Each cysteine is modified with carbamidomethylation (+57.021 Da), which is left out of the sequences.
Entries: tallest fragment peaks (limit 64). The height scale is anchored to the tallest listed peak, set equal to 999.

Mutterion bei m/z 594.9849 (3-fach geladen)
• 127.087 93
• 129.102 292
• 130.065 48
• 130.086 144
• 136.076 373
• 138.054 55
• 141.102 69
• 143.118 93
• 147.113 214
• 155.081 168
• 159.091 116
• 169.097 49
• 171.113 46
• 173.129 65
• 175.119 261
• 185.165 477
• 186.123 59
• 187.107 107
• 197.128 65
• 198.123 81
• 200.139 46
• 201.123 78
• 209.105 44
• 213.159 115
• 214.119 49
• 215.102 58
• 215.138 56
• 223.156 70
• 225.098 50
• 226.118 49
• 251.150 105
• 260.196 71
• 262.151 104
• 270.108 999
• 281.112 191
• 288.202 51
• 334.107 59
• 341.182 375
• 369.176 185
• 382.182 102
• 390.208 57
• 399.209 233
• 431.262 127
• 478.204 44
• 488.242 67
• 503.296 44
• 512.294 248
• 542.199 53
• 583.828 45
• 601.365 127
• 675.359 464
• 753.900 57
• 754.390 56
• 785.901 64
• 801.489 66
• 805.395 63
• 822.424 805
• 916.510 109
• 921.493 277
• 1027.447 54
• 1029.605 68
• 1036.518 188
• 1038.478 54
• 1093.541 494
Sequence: LVAM[+15.9949]DAHIDTVGIGNIK
How sure: near certain, 99%
PTMs: oxidation on M4
Chemical formula: C77H131N21O25S
Calculated monoisotopic mass: 1781.9346 Da
Precursor error: -1.0 ppm
Species: Escherichia coli
Precursor neutral mass: 1781.933 Da
Residues whose order the peaks leave open: L1-V2, A3-A6, T10-V11, G12-I13, G14-N15
Peak identities:
• 127.087 93 unknown
• 129.102 292 y1-H2O
• 130.065 48 unknown
• 130.086 144 y1-NH3
• 136.076 373 unknown
• 138.054 55 unknown
• 141.102 69 unknown
• 143.118 93 unknown
• 147.113 214 y1
• 155.081 168 unknown
• 159.091 116 unknown
• 169.097 49 unknown
• 171.113 46 unknown
• 173.129 65 unknown
• 175.119 261 unknown
• 185.165 477 a2
• 186.123 59 unknown
• 187.107 107 unknown
• 197.128 65 unknown
• 198.123 81 unknown
• 200.139 46 unknown
• 201.123 78 unknown
• 209.105 44 unknown
• 213.159 115 b2
• 214.119 49 unknown
• 215.102 58 unknown
• 215.138 56 unknown
• 223.156 70 unknown
• 225.098 50 unknown
• 226.118 49 unknown
• 251.150 105 unknown
• 260.196 71 y2
• 262.151 104 unknown
• 270.108 999 unknown
• 281.112 191 unknown
• 288.202 51 unknown
• 334.107 59 unknown
• 341.182 375 unknown
• 369.176 185 unknown
• 382.182 102 unknown
• 390.208 57 unknown
• 399.209 233 unknown
• 431.262 127 y4
• 478.204 44 unknown
• 488.242 67 unknown
• 503.296 44 unknown
• 512.294 248 unknown
• 542.199 53 unknown
• 583.828 45 y11(2+)
• 601.365 127 y6
• 675.359 464 unknown
• 753.900 57 y15-CH4SO(2+)
• 754.390 56 unknown
• 785.901 64 y15(2+)
• 801.489 66 y8
• 805.395 63 unknown
• 822.424 805 unknown
• 916.510 109 y9
• 921.493 277 unknown
• 1027.447 54 unknown
• 1029.605 68 y10
• 1036.518 188 unknown
• 1038.478 54 unknown
• 1093.541 494 unknown

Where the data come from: Taxonomy: Escherichia coli. enzyme=trypsin. Mass spectrometer: Q Exactive. Fragmentation method: HCD.